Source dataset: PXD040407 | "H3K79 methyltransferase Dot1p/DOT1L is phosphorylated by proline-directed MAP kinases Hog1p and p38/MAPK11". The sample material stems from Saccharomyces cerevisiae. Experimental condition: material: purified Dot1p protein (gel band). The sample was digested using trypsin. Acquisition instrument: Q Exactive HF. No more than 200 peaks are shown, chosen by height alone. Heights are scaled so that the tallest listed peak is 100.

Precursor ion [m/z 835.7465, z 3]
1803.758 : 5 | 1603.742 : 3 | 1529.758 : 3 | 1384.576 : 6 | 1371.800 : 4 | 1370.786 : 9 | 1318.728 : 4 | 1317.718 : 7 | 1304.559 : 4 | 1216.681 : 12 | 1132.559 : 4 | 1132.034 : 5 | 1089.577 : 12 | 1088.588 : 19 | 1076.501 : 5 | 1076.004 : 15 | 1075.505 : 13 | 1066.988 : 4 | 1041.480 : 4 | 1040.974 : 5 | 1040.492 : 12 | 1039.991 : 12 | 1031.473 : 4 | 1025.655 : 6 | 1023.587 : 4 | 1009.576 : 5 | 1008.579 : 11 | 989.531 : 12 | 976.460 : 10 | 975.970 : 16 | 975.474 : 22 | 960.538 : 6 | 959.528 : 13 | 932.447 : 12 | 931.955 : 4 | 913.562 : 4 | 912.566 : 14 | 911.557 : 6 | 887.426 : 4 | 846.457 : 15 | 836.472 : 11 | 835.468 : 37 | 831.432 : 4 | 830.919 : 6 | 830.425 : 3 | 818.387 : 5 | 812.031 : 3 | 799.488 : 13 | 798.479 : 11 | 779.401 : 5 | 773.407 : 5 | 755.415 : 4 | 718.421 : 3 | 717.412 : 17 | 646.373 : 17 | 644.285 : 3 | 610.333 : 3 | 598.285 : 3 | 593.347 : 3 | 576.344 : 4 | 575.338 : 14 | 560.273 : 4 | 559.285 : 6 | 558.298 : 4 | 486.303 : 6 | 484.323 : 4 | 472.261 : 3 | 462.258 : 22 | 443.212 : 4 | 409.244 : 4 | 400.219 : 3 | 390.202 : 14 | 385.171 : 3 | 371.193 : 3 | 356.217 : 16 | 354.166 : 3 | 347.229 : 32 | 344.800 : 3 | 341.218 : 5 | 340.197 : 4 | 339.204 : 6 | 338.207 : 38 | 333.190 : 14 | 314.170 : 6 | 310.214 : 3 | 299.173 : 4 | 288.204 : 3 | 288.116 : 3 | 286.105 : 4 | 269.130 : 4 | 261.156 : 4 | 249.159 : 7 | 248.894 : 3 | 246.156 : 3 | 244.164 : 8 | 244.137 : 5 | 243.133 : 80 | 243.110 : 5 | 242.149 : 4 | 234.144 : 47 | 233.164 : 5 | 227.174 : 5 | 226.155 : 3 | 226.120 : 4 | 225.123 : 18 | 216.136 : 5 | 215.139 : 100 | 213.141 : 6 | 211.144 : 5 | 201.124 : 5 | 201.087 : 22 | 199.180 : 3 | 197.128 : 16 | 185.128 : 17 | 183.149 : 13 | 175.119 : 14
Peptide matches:
  ELLAESSDDNNTKELEAALDISK (99%)
Monoisotopic mass: 2504.2130 Da | Precursor error: +1.9 ppm | Matched intensity: 60% | Backbone bonds with an ion: 18 of 22 | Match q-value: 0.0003 | Taxon: Saccharomyces cerevisiae | Observed mass: 2504.218 Da | Order not shown by the fragments: E1-L2, S7-D8, S22-K23
Peak identities:
* 234.144 = y2 +SK
* 347.229 = y3 +I
* 462.258 = y4 +D
* 575.338 = y5 +L
* 646.373 = y6 +A
* 717.412 = y7 +A
* 846.457 = y8 +E
* 959.528 = y9 +L
* 1088.588 = y10 +E
* 1216.681 = y11 +K
* 1317.718 = y12 +T
* 773.407 = y14^2 +NN
* 830.919 = y15^2 +D
* 931.955 = y17^2 +SD
* 975.474 = y18^2 +S
* 1039.991 = y19^2 +E
* 1075.505 = y20^2 +A
* 1132.034 = y21^2 +L
* 243.133 = b2 +EL
* 356.217 = b3 +L
* 216.136 = y2-H2O
* 1031.473 = y19-NH3^2
* 1066.988 = y20-NH3^2
* 225.123 = b2-H2O
* 338.207 = b3-H2O
* 409.244 = b4-H2O
* 215.139 = a2
* 185.128 = internal LA
* 199.180 = internal LL-CO
* 201.087 = internal AE
* 201.124 = internal IS
* 227.174 = internal LL
* 288.116 = internal AES
* 314.170 = internal LAE
* 371.193 = internal AALD
* 443.212 = internal ELEA
* 244.137 = b2 isotope
* 576.344 = y5 isotope
* 718.421 = y7 isotope
* 960.538 = y9 isotope
* 975.970 = y18^2 isotope
* 1040.492 = y19^2 isotope
* 1076.004 = y20^2 isotope
* 1076.501 = y20^2 2nd isotope
* 1318.728 = y12 isotope